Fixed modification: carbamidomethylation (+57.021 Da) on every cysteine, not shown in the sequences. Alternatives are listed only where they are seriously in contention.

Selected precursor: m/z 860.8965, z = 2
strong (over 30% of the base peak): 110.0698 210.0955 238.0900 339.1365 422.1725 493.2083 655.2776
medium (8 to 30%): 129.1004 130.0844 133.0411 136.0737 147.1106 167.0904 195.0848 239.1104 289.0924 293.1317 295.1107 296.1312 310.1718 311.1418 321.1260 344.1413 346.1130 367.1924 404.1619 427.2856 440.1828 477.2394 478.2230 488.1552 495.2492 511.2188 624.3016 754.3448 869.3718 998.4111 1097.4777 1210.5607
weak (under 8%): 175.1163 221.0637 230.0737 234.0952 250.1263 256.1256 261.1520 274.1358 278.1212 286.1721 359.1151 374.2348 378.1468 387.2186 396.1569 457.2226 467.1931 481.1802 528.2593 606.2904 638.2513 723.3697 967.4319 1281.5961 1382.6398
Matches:
1. [Carbamyl]-GHTTALVEDVCQGYK (prob. 99%)
Molecular formula: C72H113N21O26S | Theoretical neutral mass: 1719.7886 Da | Precursor error: -5.9 ppm | Share of listed intensity explained: 80% | Bonds covered: 13 of 14 | Protein's organism: Homo sapiens | Residues whose order the peaks leave open: G1-H2
What each peak is: 110.0698 (imm H); 129.1004 (y1-H2O); 130.0844 (y1-NH3); 133.0411 (imm C(cam)); 136.0737 (imm Y); 147.1106 (y1); 210.0955 (a2); 238.0900 (b2); 239.1104 (int(HT)); 256.1256 (int(TTA-H2O)); 274.1358 (int(TTA)); 286.1721 (int(TAL)); 289.0924 (int(CQ)); 310.1718 (y2); 311.1418 (a3); 321.1260 (b3-H2O); 339.1365 (b3); 344.1413 (int(VED)); 346.1130 (int(CQG)); 367.1924 (y3); 387.2186 (int(TTAL)); 422.1725 (b4-H2O); 440.1828 (b4); 457.2226 (int(LVED)); 477.2394 (y4-H2O); 478.2230 (y4-NH3); 493.2083 (b5-H2O); 495.2492 (y4); 511.2188 (b5); 606.2904 (b6-H2O); 624.3016 (b6); 638.2513 (y5-NH3); 655.2776 (y5); 723.3697 (b7); 754.3448 (y6); 869.3718 (y7); 967.4319 (b9); 998.4111 (y8); 1097.4777 (y9); 1210.5607 (y10); 1281.5961 (y11); 1382.6398 (y12)

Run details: Organism: Homo sapiens. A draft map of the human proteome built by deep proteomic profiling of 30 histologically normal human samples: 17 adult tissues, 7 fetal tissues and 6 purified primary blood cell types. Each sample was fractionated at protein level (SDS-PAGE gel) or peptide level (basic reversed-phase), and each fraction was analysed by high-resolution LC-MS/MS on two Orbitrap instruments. Sample details: clinical group: histologically normal; time: adult; material: CD4+ T cells; extract: basic reversed-phase peptide fractionation; method: basic reversed-phase fractionation, LTQ Orbitrap Velos; fraction: 17. Peptides were produced with trypsin as the protease. Fragmentation was done with HCD.